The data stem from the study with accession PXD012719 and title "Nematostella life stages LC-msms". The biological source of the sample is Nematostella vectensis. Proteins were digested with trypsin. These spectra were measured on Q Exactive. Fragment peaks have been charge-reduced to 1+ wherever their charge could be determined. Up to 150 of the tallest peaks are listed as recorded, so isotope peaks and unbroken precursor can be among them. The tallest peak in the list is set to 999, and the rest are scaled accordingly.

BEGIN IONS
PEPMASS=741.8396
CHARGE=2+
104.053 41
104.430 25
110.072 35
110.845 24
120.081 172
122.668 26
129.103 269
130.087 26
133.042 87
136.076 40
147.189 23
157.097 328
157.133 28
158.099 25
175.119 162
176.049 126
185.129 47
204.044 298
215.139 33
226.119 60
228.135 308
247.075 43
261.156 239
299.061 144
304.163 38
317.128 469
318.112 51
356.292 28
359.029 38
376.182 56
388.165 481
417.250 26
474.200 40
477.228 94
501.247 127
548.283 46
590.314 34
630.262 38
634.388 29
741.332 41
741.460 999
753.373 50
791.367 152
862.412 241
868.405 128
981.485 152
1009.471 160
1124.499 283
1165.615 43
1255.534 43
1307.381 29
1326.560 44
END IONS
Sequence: (+43.01)-LAMDFANEMLER [probable]
Formula: C62H99N17O21S2
Calculated mass: 1481.6643 Da
Share of listed intensity explained: 38%
Backbone bonds with an ion: 10 of 11
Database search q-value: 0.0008
Source protein: Aminotransferase class I/classII large domain-containing protein (NEMVEDRAFT_v1g113623, A7SCT4)
Neutral mass: 1481.665 Da
Residues the ladder does not order: N7-E8
Fragment matches:
- y1, 175.12
- y2, 304.16
- y3, 417.25
- y4, 548.28
- y6, 791.37
- y7, 862.41
- y8, 1009.47
- y9, 1124.50
- y10, 1255.53
- y11, 1326.56
- b1, 157.10
- b2, 228.14
- b4, 474.20
- a1, 129.10
- internal MD, 247.08
- internal AMD, 318.11
- immonium M, 104.05
- immonium F, 120.08
- b1 13C, 158.10